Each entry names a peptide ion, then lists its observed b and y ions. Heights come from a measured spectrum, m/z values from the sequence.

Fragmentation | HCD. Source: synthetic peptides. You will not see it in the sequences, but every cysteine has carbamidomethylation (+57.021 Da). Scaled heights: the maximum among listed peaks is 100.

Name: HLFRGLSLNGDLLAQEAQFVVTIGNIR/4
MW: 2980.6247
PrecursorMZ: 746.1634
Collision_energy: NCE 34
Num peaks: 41
175.119 21 y1
242.147 5 b6+++
251.150 13 b2
288.203 5 y2
402.246 11 y3
441.910 2 b12+++
459.267 48 y4
462.774 2 b8++
479.605 6 b13+++
503.284 10 b14+++
519.796 5 b9++
548.307 4 b10++
554.320 3 b4
572.352 30 y5
588.985 19 b16+++
605.820 76 b11++
662.362 100 b12++
673.399 67 y6
704.373 11 b19+++
718.904 64 b13++
724.425 6 b6
737.395 4 b20+++
754.423 57 b14++
772.468 83 y7
818.452 32 b15++
871.536 48 y8
882.973 24 b16++
918.492 19 b17++
924.541 6 b8
982.521 22 b18++
1018.604 34 y9
1038.584 3 b9
1056.055 9 b19++
1105.589 2 b20++
1129.611 4 y21++
1146.663 15 y10
1210.633 12 b11
1217.700 4 y11
1323.717 6 b12
1436.801 5 b13
1507.838 5 b14

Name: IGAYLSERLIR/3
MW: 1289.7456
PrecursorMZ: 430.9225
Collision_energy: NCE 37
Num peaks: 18
171.113 25 b2
175.119 64 y1
242.150 3 b3
279.198 21 y4++
288.203 7 y2
343.719 3 y5++
387.235 8 y6++
401.287 10 y3
405.213 2 b4
443.777 15 y7++
525.309 19 y8++
557.388 2 y4
560.827 21 y9++
589.338 100 y10++
773.463 4 y6
886.547 2 y7
890.473 4 b8
1003.557 3 b9

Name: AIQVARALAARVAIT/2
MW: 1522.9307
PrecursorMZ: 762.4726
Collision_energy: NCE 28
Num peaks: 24
120.066 2 y1
185.128 9 b2
233.150 10 y2
313.187 22 b3
412.255 7 b4
447.780 3 b9++
483.293 8 b5
521.330 2 y10++
556.849 3 y11++
559.356 3 y5
561.349 32 b11++
606.383 4 y12++
610.883 8 b12++
630.393 5 y6
639.394 6 b6
646.401 24 b13++
701.430 7 y7
702.944 100 b14++
710.431 5 b7
814.515 9 y8
823.515 10 b8
885.552 13 y9
894.552 6 b9
965.589 5 b10

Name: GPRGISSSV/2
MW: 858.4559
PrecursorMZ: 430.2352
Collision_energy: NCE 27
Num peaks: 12
118.086 50 y1
205.118 62 y2
284.664 3 b6++
292.150 6 y3
311.183 2 b3
328.180 3 b7++
371.696 8 b8++
379.182 2 y4
481.288 22 b5
568.320 35 b6
655.352 75 b7
742.384 100 b8